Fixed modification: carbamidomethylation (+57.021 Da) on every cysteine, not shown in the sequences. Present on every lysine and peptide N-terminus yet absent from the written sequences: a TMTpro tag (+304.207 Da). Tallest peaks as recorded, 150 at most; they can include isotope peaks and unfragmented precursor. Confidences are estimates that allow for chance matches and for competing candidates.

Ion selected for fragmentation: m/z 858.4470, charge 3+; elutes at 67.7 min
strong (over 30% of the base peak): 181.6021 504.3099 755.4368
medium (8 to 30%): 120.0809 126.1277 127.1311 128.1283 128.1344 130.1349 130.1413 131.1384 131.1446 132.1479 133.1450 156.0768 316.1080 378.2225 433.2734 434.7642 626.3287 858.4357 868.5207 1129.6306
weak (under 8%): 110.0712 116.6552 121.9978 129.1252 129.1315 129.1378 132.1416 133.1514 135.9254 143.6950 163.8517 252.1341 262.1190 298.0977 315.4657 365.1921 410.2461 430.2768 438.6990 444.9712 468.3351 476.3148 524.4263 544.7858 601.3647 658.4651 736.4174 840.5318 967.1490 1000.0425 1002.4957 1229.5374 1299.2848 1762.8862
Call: AGAPPGLFNVVQGGAATGQFLCH - fairly high, 90%
Mods: only the fixed ones | Molecular formula: C109[13C]7H178N30[15N]2O32S | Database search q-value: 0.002 | Protein: 4-trimethylaminobutyraldehyde dehydrogenase (Aldh9a1, Q9JLJ2) | Protein positions: 199-221 | Organism: Mus musculus | Precursor neutral mass: 2572.319 Da
Peak assignments: [(110.0712, "immonium H"), (120.0809, "immonium F"), (126.1277, "reporter ion"), (127.1311, "reporter ion"), (128.1283, "reporter ion"), (128.1344, "reporter ion"), (129.1252, "reporter ion"), (129.1315, "reporter ion"), (129.1378, "reporter ion"), (130.1349, "reporter ion"), (130.1413, "reporter ion"), (131.1384, "reporter ion"), (131.1446, "reporter ion"), (132.1416, "reporter ion"), (132.1479, "reporter ion"), (133.1450, "reporter ion"), (133.1514, "reporter ion"), (156.0768, "y1+"), (252.1341, "internal PPG"), (262.1190, "internal FN"), (298.0977, "y2-H2O+"), (316.1080, "y2+"), (433.2734, "b2+"), (476.3148, "a3+"), (504.3099, "b3+"), (601.3647, "b4+"), (626.3287, "internal PPGLFN"), (755.4368, "b6+"), (840.5318, "a7+"), (868.5207, "b7+"), (1129.6306, "b9+"), (1229.5374, "y12-NH3+")]

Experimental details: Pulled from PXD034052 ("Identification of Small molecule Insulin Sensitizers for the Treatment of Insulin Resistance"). Taxon: Mus musculus. Experimental condition: multiplex: pooled TMTpro-16plex channels of mixed experimental conditions. The protease here was trypsin. Run on Orbitrap Eclipse, fragmented with HCD.